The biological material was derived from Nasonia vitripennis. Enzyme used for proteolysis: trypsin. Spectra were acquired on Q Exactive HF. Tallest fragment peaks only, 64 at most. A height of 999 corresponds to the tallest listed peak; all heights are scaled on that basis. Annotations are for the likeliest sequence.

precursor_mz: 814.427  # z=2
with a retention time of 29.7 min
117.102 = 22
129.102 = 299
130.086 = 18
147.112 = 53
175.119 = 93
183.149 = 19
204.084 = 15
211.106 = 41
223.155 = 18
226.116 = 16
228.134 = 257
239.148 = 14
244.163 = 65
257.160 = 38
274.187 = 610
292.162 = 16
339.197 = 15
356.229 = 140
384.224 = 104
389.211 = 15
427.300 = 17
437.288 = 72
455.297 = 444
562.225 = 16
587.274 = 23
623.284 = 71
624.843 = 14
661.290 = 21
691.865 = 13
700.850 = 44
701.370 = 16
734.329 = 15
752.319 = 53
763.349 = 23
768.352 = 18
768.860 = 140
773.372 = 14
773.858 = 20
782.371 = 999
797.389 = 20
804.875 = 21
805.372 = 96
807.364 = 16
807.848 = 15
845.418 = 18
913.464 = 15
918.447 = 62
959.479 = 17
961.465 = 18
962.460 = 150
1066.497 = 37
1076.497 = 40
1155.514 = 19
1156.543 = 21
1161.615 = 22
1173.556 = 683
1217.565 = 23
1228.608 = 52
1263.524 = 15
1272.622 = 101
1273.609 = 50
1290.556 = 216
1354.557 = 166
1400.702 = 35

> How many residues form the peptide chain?
It has 14 residues.

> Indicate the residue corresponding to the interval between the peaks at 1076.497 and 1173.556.
The interval measures 97.059 and matches proline (P), residue mass 97.053.

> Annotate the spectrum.
129.102 y1-H2O, 130.086 y1-NH3, 147.112 y1, 211.106 b2-NH3, 228.134 b2, 257.160 y2-H2O, 339.197 b3-NH3, 356.229 b3, 427.300 a4, 437.288 b4-H2O, 455.297 b4, 587.274 y10^2, 623.284 y5, 691.865 y12-H2O^2, 752.319 y6, 962.460 y8, 1076.497 y9, 1156.543 y10-NH3, 1173.556 y10, 1272.622 y11, 1400.702 y12

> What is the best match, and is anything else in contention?
- VQKVPNPIESC[Carbamidomethyl]TQK (very high, 99%)

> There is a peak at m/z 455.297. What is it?
m/z 455.297 is labelled b4, which refers to the first 4 residues (VQKV), charge 1+.

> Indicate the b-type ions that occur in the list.
b2, b3 and b4.

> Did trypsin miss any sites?
1, after K3.